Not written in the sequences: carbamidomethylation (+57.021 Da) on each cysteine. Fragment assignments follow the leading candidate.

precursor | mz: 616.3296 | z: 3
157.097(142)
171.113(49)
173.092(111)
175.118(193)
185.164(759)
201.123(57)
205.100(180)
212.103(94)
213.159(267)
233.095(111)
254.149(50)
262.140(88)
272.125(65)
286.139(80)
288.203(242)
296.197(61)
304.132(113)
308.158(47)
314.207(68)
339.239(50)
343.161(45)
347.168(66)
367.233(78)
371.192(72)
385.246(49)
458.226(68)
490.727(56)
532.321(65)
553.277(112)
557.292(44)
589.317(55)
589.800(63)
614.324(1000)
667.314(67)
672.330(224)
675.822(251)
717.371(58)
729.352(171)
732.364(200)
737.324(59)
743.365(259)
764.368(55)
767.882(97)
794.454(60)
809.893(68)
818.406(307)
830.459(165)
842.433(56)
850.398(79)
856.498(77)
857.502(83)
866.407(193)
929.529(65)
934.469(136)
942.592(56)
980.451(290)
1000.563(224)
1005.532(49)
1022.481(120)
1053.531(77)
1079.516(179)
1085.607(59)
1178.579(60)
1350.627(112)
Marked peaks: y1 at 175.12; y2 at 288.20; y5++ at 308.16; y6 at 672.33; y7 at 743.37; y8 at 842.43; y10 at 1053.53; b3 at 339.24; b7 at 794.45
Best candidate: KIPPPFNPNVAGPDDIR (0.90)
Mods: none; Formula: C84H131N23O24; Bond coverage: 8 of 16; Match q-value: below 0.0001; Protein match: Serine/threonine-protein kinase Sgk3 (SGK3, Q96BR1); Position in protein: 431-447; Order not shown by the fragments: K1-P3, P4-N7, P8-N9, P13-D15
Likely co-fragmented peptide: TMAVLQIEAEK (2+), giving b2 at 233.10; b3 at 304.13; y5 at 589.32; y7 at 830.46; y8 at 929.53; y9 at 1000.56

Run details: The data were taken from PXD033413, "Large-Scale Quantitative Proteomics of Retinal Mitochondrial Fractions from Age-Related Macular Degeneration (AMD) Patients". In terms of species, the sample is from Homo sapiens. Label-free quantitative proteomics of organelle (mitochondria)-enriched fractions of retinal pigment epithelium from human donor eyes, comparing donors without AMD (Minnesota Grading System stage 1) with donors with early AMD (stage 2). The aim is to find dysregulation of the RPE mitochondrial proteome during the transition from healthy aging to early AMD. Recorded for this sample: material: retinal pigment epithelium, organelle-enriched fraction; clinical group: no AMD (Minnesota Grading System stage 1). Peptides were generated by digestion with trypsin. Instrument used: Orbitrap Fusion Lumos.